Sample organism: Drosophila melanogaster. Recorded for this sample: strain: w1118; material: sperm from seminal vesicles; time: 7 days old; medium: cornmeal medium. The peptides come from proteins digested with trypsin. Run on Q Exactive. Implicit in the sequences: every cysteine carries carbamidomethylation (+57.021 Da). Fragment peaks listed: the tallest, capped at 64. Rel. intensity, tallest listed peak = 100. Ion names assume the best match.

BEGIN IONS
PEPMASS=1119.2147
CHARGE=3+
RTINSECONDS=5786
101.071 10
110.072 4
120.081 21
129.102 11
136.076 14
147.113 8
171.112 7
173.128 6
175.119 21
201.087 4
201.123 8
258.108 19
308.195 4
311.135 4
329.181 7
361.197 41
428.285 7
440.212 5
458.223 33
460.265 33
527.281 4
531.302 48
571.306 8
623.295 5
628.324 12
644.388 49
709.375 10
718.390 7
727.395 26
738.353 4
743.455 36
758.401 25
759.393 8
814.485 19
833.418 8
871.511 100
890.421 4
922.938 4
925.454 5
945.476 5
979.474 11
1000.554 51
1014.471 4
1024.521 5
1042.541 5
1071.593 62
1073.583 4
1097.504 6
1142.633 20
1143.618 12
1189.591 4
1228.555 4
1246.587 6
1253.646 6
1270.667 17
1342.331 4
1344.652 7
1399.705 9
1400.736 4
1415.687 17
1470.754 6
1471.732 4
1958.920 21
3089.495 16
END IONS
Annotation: 175.119 = y1 +R | 361.197 = y2 +W | 460.265 = y3 +V | 531.302 = y4 +A | 644.388 = y5 +L | 743.455 = y6 +V | 814.485 = y7 +A | 871.511 = y8 +G | 1000.554 = y9 +E | 1071.593 = y10 +A | 1142.633 = y11 +A | 1470.754 = y14 +AEQ | 201.123 = b2 +SL | 329.181 = b3 +Q | 458.223 = b4 +E | 571.306 = b5 +I | 628.324 = b6 +G | 727.395 = b7 +V | 1042.541 = b10 +SEV | 440.212 = b4-H2O | 925.454 = b9-H2O | 1024.521 = b10-H2O | 173.128 = a2 | 171.112 = internal-IG | 201.087 = internal-AE | 258.108 = internal-QE | 101.071 = imm(Q) | 120.081 = imm(F) | 136.076 = imm(Y)
Ranked matches:
* SLQEIGVSEVFVDGM[Oxidation]DYAEQAAEGAVLAVWR (confidence 99%)
Modified residues: oxidation on M15; Formula: C148H227N37O50S; Monoisotopic mass: 3354.6078 Da; Intensity explained: 71%; Backbone bonds with an ion: 19 of 30; Organism: Drosophila melanogaster; Order taken from the database: S1-L2, S8-V10, F11-Y17, A18-Q20